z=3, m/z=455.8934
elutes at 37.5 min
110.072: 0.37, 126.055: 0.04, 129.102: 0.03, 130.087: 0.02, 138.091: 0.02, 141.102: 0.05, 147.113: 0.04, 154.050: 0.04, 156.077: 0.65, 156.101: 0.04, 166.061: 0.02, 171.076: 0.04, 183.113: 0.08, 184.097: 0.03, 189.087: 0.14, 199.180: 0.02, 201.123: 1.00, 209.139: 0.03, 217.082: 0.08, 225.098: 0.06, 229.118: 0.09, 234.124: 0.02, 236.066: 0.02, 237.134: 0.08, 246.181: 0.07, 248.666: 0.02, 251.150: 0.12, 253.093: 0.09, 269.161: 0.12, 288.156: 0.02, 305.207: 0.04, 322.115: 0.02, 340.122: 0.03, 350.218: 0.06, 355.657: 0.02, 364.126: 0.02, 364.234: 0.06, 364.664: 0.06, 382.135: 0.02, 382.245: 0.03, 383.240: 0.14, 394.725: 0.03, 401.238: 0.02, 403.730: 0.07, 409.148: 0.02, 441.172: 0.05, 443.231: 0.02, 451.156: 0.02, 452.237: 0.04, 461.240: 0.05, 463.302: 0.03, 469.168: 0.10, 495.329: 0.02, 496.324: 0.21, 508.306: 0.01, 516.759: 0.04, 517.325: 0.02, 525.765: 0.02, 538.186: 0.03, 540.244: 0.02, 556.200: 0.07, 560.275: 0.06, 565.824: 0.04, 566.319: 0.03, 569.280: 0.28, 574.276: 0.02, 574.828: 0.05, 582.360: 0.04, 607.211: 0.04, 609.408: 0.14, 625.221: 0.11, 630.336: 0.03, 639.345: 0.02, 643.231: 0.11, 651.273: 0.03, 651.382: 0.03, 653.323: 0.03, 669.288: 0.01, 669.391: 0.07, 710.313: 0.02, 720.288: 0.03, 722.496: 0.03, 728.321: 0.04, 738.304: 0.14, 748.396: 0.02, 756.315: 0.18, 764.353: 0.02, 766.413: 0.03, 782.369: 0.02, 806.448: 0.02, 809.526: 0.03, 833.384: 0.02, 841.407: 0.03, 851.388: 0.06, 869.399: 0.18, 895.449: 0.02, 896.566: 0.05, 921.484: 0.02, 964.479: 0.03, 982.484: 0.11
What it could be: {"DLSEDHSSLLLH": "very high, 99%"}
Elemental formula: C58H92N16O22
Theoretical neutral mass: 1364.6572 Da
Precursor mass error: +0.8 ppm
Species: Homo sapiens
Interpreted peaks:
- 110.072: imm H
- 156.077: y1
- 189.087: internal-SE-CO
- 201.123: a2
- 217.082: internal-SE
- 225.098: internal-HS
- 229.118: b2
- 251.150: y2-H2O
- 253.093: internal-DH
- 269.161: y2
- 288.156: a3
- 322.115: internal-DHS-H2O
- 340.122: internal-DHS
- 364.126: internal-EDH-H2O
- 364.234: y3-H2O
- 382.135: internal-EDH
- 382.245: y3
- 394.725: y7-H2O²⁺
- 401.238: internal-SSLL
- 403.730: y7²⁺
- 452.237: y8-H2O²⁺
- 461.240: y8²⁺
- 469.168: internal-SEDH
- 495.329: y4
- 516.759: y9-H2O²⁺
- 525.765: y9²⁺
- 560.275: y10-H2O²⁺
- 569.280: y10²⁺
- 582.360: y5
- 651.382: y6-H2O
- 669.391: y6
- 806.448: y7
- 921.484: y8

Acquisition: The sample was obtained from Homo sapiens. Fragmentation type: HCD.